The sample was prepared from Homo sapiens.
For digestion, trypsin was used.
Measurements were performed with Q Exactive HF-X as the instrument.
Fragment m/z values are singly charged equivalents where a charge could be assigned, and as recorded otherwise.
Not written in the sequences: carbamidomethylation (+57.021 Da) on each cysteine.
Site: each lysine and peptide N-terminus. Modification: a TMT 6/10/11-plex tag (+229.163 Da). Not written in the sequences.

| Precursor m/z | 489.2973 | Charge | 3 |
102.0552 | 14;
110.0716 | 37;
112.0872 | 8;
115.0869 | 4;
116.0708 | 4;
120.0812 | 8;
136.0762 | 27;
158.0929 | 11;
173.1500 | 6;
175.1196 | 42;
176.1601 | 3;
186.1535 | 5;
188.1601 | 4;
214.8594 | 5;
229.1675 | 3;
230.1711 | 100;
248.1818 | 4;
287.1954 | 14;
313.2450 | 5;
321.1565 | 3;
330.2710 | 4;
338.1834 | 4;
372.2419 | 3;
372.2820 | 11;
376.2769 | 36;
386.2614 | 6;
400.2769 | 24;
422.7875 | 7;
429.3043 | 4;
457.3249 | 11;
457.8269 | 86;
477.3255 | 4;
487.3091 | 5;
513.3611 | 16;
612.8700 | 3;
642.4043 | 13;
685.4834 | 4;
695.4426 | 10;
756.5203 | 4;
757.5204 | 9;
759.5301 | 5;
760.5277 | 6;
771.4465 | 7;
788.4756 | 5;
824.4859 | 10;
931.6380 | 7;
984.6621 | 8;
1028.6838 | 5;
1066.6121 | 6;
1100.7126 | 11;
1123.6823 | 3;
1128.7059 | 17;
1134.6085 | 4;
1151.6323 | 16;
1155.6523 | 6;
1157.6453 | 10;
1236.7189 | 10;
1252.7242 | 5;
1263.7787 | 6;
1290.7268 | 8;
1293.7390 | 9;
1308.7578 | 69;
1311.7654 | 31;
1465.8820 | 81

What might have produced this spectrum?
GLLEEKYR - 99%

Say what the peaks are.
175.1196 y1; 338.1834 y2; 695.4426 y3; 824.4859 y4; 1066.6121 y6; 287.1954 b1; 400.2769 b2; 513.3611 b3; 642.4043 b4; 771.4465 b5; 1128.7059 b6; 158.0929 y1-17; 321.1565 y2-17; 372.2820 a2; 1100.7126 a6; 1465.8820 precursor; 102.0552 imm E; 112.0872 imm R-17; 136.0762 imm Y; 230.1711 intact tag

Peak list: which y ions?
y1, y2, y3, y4 and y6.

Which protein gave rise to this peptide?
Utrophin (UTRN, P46939), residues 2966 to 2973.

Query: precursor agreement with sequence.
Calculation gives m/z 489.2975, hence an error of -0.4 ppm.